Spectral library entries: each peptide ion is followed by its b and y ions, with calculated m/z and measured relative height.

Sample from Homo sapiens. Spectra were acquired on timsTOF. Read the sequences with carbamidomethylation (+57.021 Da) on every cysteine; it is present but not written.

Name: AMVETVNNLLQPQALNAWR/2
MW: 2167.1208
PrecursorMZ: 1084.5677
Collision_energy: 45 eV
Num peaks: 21
302.153 23 b3
361.198 29 y2
431.196 43 b4
432.235 49 y3
532.244 48 b5
546.278 70 y4
631.312 15 b6
659.362 59 y5
730.399 25 y6
745.355 33 b7
858.458 14 y7
859.398 22 b8
955.511 89 y8
972.482 22 b9
1083.569 31 y9
1085.566 100 b10
1196.653 35 y10
1213.625 12 b11
1309.738 20 y11
1537.823 22 y13
1636.892 30 y14

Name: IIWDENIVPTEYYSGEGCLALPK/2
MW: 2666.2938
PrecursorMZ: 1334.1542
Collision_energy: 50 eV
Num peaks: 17
244.166 85 y2
357.250 16 y3
413.255 30 b3
428.287 30 y4
541.371 22 y5
657.324 100 b5
758.423 38 y7
771.367 38 b6
884.451 57 b7
944.487 28 y9
983.520 85 b8
1031.519 27 y10
1080.572 16 b9
1181.620 29 b10
1194.582 21 y11
1357.646 51 y12
1684.789 26 y15

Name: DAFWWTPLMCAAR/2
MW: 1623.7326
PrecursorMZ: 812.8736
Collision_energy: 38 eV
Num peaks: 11
317.193 44 y3
334.140 40 b3
477.224 74 y4
520.219 63 b4
706.298 49 b5
721.348 66 y6
807.346 40 b6
818.401 100 y7
919.449 64 y8
1105.528 51 y9
1291.607 32 y10

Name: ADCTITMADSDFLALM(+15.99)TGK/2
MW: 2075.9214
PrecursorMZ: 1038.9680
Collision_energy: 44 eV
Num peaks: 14
305.182 86 y3
448.150 100 b4
452.217 56 y4
561.234 56 b5
565.301 68 y5
636.339 41 y6
749.423 76 y7
793.322 64 b7
979.386 46 b9
1098.550 62 y10
1213.577 78 y11
1284.614 32 y12
1512.635 54 b14
1629.786 19 y15

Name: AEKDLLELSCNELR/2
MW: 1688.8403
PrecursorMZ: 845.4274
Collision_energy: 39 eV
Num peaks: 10
444.209 84 b4
557.293 87 b5
670.377 64 b6
691.319 79 y5
778.351 41 y6
799.420 100 b7
891.435 64 y7
912.504 57 b8
1133.562 64 y9
1361.673 77 y11

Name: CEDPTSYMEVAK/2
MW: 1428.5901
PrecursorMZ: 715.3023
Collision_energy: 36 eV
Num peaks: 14
290.081 24 b2
317.218 29 y3
405.107 100 b3
446.261 16 y4
577.301 17 y5
690.240 19 b6
740.365 23 y6
827.397 24 y7
853.303 35 b7
928.444 22 y8
1025.497 23 y9
1113.386 31 b9
1140.524 15 y10
1269.567 17 y11

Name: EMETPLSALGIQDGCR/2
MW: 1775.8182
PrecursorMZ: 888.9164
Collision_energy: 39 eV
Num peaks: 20
261.090 72 b2
390.133 39 b3
491.181 81 b4
507.198 100 y4
588.233 57 b5
635.257 43 y5
701.317 66 b6
748.341 46 y6
788.349 22 b7
805.362 71 y7
859.387 42 b8
918.446 21 y8
972.471 46 b9
989.483 34 y9
1029.492 49 b10
1076.515 36 y10
1142.576 44 b11
1270.635 47 b12
1286.652 53 y12
1385.662 27 b13

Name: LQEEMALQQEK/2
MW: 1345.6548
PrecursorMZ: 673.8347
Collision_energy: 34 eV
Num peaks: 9
404.214 50 y3
500.235 73 b4
532.273 89 y4
645.357 56 y5
716.394 66 y6
847.434 50 y7
976.477 100 y8
1105.519 77 y9
1233.578 82 y10

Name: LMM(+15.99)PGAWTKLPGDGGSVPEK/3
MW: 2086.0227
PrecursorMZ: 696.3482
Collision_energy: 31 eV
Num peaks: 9
245.132 100 b2
280.158 72 y5++
373.208 67 y3
559.309 52 y5
673.352 58 y7
799.912 22 y16++
857.918 44 b17++
921.956 52 y18++
987.477 100 y19++

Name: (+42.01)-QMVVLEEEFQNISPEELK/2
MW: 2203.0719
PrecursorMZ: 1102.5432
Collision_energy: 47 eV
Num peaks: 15
389.239 71 y3
401.185 93 b3
500.254 61 b4
613.338 54 b5
615.335 78 y5
702.367 100 y6
742.380 89 b6
815.451 44 y7
871.423 42 b7
929.494 48 y8
1000.466 51 b8
1057.552 53 y9
1147.534 38 b9
1389.635 45 b11
1502.720 32 b12

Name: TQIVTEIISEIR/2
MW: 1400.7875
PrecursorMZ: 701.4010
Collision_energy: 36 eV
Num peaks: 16
230.114 39 b2
288.203 10 y2
343.198 45 b3
417.246 8 y3
442.266 12 b4
504.278 29 y4
543.314 16 b5
617.362 59 y5
672.356 11 b6
730.446 20 y6
785.440 17 b7
859.488 26 y7
898.524 5 b8
960.536 100 y8
1059.604 56 y9
1172.688 25 y10

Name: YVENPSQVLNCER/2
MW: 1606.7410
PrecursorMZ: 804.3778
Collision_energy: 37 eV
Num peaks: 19
263.139 39 b2
392.182 49 b3
464.192 50 y3
506.225 35 b4
578.235 63 y4
603.277 31 b5
690.309 17 b6
691.319 93 y5
790.388 100 y6
818.368 47 b7
917.436 29 b8
918.446 64 y7
1005.478 49 y8
1030.520 27 b9
1102.531 50 y9
1144.563 42 b10
1216.574 30 y10
1345.616 32 y11
1444.685 25 y12

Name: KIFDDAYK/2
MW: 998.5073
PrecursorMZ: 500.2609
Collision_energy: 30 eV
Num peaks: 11
242.186 30 b2
310.176 32 y2
381.213 42 y3
496.240 18 y4
504.282 23 b4
611.267 92 y5
619.309 30 b5
690.346 32 b6
758.336 100 y6
853.409 18 b7
871.420 76 y7